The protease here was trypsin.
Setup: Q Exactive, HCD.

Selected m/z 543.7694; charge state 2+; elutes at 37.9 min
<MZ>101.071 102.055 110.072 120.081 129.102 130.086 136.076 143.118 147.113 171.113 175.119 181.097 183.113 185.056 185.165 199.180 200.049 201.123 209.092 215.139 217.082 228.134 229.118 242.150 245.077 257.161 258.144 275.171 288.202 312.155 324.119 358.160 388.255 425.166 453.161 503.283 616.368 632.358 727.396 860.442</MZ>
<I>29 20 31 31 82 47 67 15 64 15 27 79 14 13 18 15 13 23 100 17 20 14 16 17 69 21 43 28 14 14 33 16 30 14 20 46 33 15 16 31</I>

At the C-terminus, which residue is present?
Lysine, K.

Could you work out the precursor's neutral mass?
It comes to 1085.524 Da, via (m/z − 1.00728) × 2.

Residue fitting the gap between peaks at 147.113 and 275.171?
The residue mass of glutamine (Q) is 128.059, which matches the gap of 128.058.

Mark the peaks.
147.11 (y1 +K); 275.17 (y2 +Q); 388.26 (y3 +L); 503.28 (y4 +D); 616.37 (y5 +L); 860.44 (y7 +DE); 129.10 (y1-H2O); 130.09 (y1-NH3); 257.16 (y2-H2O); 258.14 (y2-NH3); 727.40 (y6-H2O); 209.09 (b2-H2O); 324.12 (b3-H2O); 453.16 (b4-H2O); 102.06 (a1); 201.12 (internal-LD-CO); 217.08 (internal-DE-CO); 229.12 (internal-LD); 242.15 (internal-LQ); 245.08 (internal-DE); 358.16 (internal-DEL); 101.07 (imm Q)

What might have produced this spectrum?
EPDELDLQK - almost certain

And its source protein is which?
CIN85 and CD2AP related, isoform J (cindr, A0A0B4KI34), residues 17 to 25.

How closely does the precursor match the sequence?
Calc. m/z 543.7693, error +0.2 ppm.

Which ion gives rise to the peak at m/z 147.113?
The peak at m/z 147.113 comes from y1, that is, the last residue (K), charge 1+.